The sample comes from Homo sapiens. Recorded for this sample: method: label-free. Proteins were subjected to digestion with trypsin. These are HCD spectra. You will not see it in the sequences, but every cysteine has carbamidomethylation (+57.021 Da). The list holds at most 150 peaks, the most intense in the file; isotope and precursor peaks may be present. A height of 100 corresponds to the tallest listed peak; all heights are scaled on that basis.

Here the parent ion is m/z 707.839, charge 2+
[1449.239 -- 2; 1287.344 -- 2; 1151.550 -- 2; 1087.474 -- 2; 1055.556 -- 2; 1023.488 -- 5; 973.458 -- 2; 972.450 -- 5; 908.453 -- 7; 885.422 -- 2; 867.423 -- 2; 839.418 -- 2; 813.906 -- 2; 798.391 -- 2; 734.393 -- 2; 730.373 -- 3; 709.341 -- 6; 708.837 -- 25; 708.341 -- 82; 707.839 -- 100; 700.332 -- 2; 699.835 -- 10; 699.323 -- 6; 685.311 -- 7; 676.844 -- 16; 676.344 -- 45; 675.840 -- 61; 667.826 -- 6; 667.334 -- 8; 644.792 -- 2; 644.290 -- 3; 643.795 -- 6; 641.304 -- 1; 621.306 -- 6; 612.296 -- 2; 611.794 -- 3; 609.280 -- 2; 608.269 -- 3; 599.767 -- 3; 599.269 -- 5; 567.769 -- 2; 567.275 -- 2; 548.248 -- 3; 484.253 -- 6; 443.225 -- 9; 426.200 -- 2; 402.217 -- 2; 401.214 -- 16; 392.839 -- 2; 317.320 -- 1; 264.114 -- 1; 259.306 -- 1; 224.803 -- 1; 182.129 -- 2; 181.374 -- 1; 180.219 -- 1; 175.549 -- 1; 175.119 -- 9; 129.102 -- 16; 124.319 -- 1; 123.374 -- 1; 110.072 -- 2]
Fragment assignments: y1 +R 175.119, y3 +PE 401.214, y4 +M(ox) 548.248, y5 +H 685.311, y6 +L 798.391, y7 +S 885.422, y8 +S 972.450, y9 +D 1087.474, y10^2 +Q 608.269, y11^2 +A 643.795, b4 443.225, b7 +SSL 730.373, b8 +H 867.423, y4-CH4SO 484.253, y5-CH4SO 621.306, y6-CH4SO 734.393, y8-CH4SO 908.453, y9-CH4SO 1023.488, y11-CH4SO^2 611.794, b2-H2O 182.129, b4-NH3 426.200, b6-H2O 599.269, precursor-CH4SO^2 675.840, precursor-NH3^2 699.323, precursor^2 707.839, immonium H 110.072, y3 isotope 402.217, y11-CH4SO^2 isotope 612.296, precursor-CH4SO^2 isotope 676.344, precursor-CH4SO^2 2nd isotope 676.844, precursor^2 isotope 708.341, precursor^2 2nd isotope 708.837, precursor^2 3rd isotope 709.341, y8 isotope 973.458
Likeliest peptide: KAQDSSLHM(ox)PER (99%)
Modified residues: oxidation on M9
Molecular formula: C57H95N19O21S
Theoretical neutral mass: 1413.6671 Da
Matched intensity: 85%
Protein: Myb-binding protein 1A (MYBBP1A, Q9BQG0)
Position in protein: 432-443
Species: Homo sapiens
Order not shown by the fragments: P10-E11